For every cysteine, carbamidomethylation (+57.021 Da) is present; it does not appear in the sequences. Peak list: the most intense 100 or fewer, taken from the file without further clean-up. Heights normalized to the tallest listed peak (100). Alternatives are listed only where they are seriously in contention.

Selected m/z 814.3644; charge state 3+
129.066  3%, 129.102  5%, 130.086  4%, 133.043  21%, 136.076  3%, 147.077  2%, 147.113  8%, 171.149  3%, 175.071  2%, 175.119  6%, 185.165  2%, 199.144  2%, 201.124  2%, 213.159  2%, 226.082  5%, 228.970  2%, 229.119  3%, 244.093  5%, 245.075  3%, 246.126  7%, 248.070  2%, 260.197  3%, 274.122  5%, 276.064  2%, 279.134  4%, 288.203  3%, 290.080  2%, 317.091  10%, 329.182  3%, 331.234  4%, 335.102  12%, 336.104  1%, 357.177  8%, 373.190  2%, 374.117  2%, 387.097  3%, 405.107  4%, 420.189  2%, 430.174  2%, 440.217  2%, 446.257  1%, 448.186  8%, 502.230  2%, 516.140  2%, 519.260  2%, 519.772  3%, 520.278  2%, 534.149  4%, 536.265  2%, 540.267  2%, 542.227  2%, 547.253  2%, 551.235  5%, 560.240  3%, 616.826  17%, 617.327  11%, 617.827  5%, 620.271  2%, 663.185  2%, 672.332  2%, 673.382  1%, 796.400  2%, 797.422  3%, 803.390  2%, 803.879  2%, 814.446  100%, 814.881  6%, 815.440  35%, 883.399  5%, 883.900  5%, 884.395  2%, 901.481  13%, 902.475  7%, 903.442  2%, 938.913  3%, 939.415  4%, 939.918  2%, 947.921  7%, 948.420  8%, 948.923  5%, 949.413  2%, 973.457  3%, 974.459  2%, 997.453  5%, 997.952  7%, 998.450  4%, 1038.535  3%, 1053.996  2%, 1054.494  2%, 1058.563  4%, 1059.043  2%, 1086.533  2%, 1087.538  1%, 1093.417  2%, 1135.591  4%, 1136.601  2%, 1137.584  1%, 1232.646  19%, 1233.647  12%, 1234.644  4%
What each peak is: 147.113 y1 +K, 260.197 y2 +I, 331.234 y3 +A, 446.257 y4 +D, 673.382 y6 +NI, 901.481 y8 +PM, 1038.535 y9 +H, 519.772 y9(2+), 1135.591 y10 +P, 1232.646 y11 +P, 616.826 y11(2+), 803.390 y14(2+) +DEE, 883.399 y15(2+) +C, 947.921 y16(2+) +E, 997.453 y17(2+) +V, 1053.996 y18(2+) +L, 175.071 b2 +SS, 335.102 b3 +C, 448.186 b4 +L, 547.253 b5 +V, 129.102 y1-H2O, 130.086 y1-NH3, 938.913 y16-H2O(2+), 317.091 b3-H2O, 430.174 b4-H2O, 147.077 a2, 420.189 a4, 519.260 a5, 185.165 int. LV-CO, 201.124 int. VE-CO, 213.159 int. LV, 229.119 int. VE, 245.075 int. DE, 246.126 int. CL-CO, 248.070 int. SC, 274.122 int. CL, 276.064 int. CD, 290.080 int. EC, 373.190 int. CLV, 374.117 int. DEE, 387.097 int. ECD-H2O, 405.107 int. ECD, 502.230 int. CLVE, 534.149 int. ECDE, 133.043 imm C(cam), 336.104 b3 M+1, 520.278 y9(2+) M+1, 617.327 y11(2+) M+1, 617.827 y11(2+) M+2, 883.900 y15(2+) M+1, 884.395 y15(2+) M+2, 939.415 y16-H2O(2+) M+1, 939.918 y16-H2O(2+) M+2, 948.420 y16(2+) M+1, 948.923 y16(2+) M+2, 997.952 y17(2+) M+1, 998.450 y17(2+) M+2, 1054.494 y18(2+) M+1, 1136.601 y10 M+1, 1233.647 y11 M+1, 1234.644 y11 M+2
Best match: SSCLVECDEEPPHPMNIDAIK (confidence 99%)
Mods: only the fixed ones
Calculated monoisotopic mass: 2440.0709 Da
Explained intensity: 55%
Bonds covered: 15 of 20
Precursor neutral mass: 2440.071 Da
Residues the ladder does not order: D8-E10, P14-M15, N16-I17

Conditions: Sample details: organism: Metallosphaera javensis and Candidatus Micrarchaeota ARM-1; material: whole cells; treatment: co-culture with symbiont ARM-1. Proteins were digested with trypsin. The spectra come from Orbitrap Exploris 480, and fragmentation was by HCD.